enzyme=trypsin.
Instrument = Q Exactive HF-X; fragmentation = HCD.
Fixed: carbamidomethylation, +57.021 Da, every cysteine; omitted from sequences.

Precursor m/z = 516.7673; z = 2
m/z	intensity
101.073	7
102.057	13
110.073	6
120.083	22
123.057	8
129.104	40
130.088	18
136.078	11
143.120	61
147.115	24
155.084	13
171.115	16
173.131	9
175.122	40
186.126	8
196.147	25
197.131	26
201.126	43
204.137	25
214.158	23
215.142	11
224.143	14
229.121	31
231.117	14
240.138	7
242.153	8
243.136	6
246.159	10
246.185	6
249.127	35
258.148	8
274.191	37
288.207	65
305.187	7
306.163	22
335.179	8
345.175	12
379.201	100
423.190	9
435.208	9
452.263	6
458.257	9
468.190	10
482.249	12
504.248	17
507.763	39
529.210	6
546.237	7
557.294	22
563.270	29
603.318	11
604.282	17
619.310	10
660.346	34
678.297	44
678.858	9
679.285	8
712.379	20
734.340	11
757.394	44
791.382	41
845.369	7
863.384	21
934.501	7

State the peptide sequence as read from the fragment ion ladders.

The 2+ precursor ion, m/z 516.7673, has neutral mass 1031.520 Da.

Reading from the C-terminal end, the y series starts at water plus a proton (19.018):
y1 175.122: +156.104 = R
y2 306.163: +131.041 = M
y3 435.208: +129.045 = E
y4 563.270: +128.062 = Q
y5 678.297: +115.027 = D
y6 791.382: +113.085 = L/I
Between the last y ion and the whole peptide (MH+): 241.15 = maybe L/I + Q; order not shown

So far the sequence reads (241.15 Da)LDQEMR, with masses in place of the unread parts. L is written for L/I.

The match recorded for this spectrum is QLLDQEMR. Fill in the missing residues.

- QL: calculated 241.143, observed 241.15
Peptide mass: 1031.507 Da (calculated).

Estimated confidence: 99%
Marked peaks: y5 at 678.30, y6 at 791.38, y1 at 175.12, p-H2O²⁺ at 507.76, y4 at 563.27, a2 at 214.16, y2 at 306.16, b2-H2O at 224.14, E immonium at 102.06, y3 at 435.21, b2 at 242.15, a1 at 101.07, y4-NH3 at 546.24